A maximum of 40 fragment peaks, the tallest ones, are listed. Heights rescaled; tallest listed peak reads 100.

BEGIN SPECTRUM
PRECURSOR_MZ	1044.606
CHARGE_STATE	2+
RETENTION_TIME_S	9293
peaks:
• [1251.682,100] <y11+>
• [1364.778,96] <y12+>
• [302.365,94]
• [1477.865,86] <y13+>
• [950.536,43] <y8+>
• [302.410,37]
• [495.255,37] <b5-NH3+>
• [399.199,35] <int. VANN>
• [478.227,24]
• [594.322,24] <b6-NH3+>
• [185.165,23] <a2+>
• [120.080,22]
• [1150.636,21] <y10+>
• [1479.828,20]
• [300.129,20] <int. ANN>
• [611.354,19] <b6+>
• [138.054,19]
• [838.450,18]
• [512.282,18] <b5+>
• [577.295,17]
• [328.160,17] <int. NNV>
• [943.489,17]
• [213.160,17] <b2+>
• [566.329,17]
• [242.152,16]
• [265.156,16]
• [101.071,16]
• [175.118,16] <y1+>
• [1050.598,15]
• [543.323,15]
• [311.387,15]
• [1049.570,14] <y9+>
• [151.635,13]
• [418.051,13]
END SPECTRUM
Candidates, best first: {"LVANNVIITTVLYLSDALR": "99%"}
Mods: none | Molecular formula: C95H162N24O28 | Theoretical neutral mass: 2087.1990 Da | Explained intensity: 59% | Bonds covered: 9 of 18 | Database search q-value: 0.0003 | Order taken from the database: L1-V2, A3-N5, L12-L18

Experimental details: Species in the dataset: Mus musculus and Rattus norvegicus. Recorded for this sample: material: brain membrane fraction; treatment: none (input membranes); method: Q Exactive HF-X, HCD top25. Digestion enzyme: trypsin. Peptides were fragmented with HCD.